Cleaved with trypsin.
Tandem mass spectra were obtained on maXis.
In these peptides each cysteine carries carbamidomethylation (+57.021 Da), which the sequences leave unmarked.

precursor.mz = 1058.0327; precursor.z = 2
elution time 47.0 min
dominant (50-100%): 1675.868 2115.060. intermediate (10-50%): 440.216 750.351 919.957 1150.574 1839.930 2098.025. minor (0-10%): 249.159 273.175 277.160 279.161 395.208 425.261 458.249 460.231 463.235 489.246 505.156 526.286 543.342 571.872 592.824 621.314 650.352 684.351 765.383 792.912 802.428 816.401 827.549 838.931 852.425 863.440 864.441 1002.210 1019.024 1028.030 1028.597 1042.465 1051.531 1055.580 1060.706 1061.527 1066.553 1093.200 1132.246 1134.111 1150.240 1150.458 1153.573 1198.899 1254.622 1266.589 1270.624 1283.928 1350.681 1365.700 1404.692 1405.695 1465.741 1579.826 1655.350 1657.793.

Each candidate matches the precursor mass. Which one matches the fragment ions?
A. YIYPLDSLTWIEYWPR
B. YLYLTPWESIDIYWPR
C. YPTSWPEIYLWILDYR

Choose A, YIYPLDSLTWIEYWPR. Ion matches (b and y): 16 for A, 8 for B and 0 for C.

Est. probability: 99%
Assigned peaks: y3 = 458.249, y4 = 621.314, y5 = 750.351, y6 = 863.440, y8 = 1150.574, y10 = 1350.681, y13 = 1675.868, y14++ = 919.957, b2 = 277.160, b3 = 440.216, b5 = 650.352, b6 = 765.383, b7 = 852.425, b9 = 1066.553, b11 = 1365.700, b13 = 1657.793, a2 = 249.159, precursor = 2115.060, internal PLDSL = 526.286